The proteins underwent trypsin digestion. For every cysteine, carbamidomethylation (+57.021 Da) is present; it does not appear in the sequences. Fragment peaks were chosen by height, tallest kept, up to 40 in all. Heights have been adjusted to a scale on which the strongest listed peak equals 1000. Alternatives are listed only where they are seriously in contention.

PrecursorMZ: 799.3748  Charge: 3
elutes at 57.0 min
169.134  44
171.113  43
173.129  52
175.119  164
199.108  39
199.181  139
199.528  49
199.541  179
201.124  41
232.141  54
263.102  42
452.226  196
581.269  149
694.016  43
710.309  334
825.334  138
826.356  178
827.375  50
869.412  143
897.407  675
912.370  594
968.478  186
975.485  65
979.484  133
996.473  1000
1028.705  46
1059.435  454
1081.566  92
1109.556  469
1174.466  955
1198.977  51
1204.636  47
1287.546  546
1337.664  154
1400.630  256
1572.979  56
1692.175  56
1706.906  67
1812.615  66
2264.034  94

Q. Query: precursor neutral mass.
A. Mass (neutral) 2395.103 Da, computed as (m/z − 1.00728) × 3.

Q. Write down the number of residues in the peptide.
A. Residues: 21.

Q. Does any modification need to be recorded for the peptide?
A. Modifications to report: none.

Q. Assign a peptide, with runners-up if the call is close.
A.
#1 ERPEEANAVLIDFSDEEGYGR (99%)

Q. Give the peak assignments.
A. 175.119: y1 +R, 232.141: y2 +G, 452.226: y4 +GY, 581.269: y5 +E, 710.309: y6 +E, 825.334: y7 +D, 912.370: y8 +S, 1059.435: y9 +F, 1174.466: y10 +D, 1287.546: y11 +I, 1400.630: y12 +L, 826.356: b7, 897.407: b8 +A, 996.473: b9 +V, 1109.556: b10 +L, 1337.664: b12 +ID, 869.412: y16-H2O++, 1204.636: b11-H2O, 968.478: a9, 1081.566: a10, 171.113: internal-AV, 263.102: internal-DF

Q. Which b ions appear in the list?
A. b7, b8, b9, b10 and b12.

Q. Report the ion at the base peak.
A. The peak at m/z 996.473 is the ion b9, which here means the first 9 residues (ERPEEANAV), charge 1+.

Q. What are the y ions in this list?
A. y1, y2, y4, y5, y6, y7, y8, y9, y10, y11 and y12.

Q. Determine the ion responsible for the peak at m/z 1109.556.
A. The peak at m/z 1109.556 is assigned to b10, which represents the first 10 residues (ERPEEANAVL), charge 1+.